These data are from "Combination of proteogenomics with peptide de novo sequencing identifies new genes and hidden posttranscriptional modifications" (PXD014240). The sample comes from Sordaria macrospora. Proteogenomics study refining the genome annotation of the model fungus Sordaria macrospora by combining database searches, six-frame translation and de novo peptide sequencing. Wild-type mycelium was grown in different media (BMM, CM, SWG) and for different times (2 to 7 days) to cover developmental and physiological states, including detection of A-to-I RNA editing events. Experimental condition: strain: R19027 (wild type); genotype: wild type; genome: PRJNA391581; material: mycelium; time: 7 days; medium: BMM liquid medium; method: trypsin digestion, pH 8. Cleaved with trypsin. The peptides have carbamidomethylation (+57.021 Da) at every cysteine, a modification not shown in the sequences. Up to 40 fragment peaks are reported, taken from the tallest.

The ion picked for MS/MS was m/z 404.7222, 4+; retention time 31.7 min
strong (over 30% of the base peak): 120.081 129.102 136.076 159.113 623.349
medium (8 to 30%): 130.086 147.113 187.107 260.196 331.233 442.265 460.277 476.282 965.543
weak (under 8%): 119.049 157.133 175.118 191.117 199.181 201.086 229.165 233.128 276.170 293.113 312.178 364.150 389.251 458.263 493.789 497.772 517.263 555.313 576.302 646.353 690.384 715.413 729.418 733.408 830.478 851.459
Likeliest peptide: FKTLKDPYYEAIK 99%
Modified residues: none; Formula: C78H118N16O21; Calculated mass: 1614.8657 Da; Backbone bonds with an ion: 7 of 12; Protein match: Uncharacterized protein (SMACR_03655, A0A8S8ZZW3); Residues: 39-51; Neutral mass: 1614.860 Da; Order not fixed by the main ion series: F1-K2, T3-P7
Fragment assignments: 136.076 imm(Y), 129.102 y1-H2O, 120.081 imm(F), 147.113 y1, 460.277 y4, 331.233 y3, 130.086 y1-NH3, 442.265 y4-H2O, 260.196 y2, 276.170 b2, 715.413 b6-H2O, 364.150 internal-YEA, 830.478 b7, 293.113 internal-YE, 458.263 internal-TLKD, 201.086 internal-EA, 312.178 y5 2+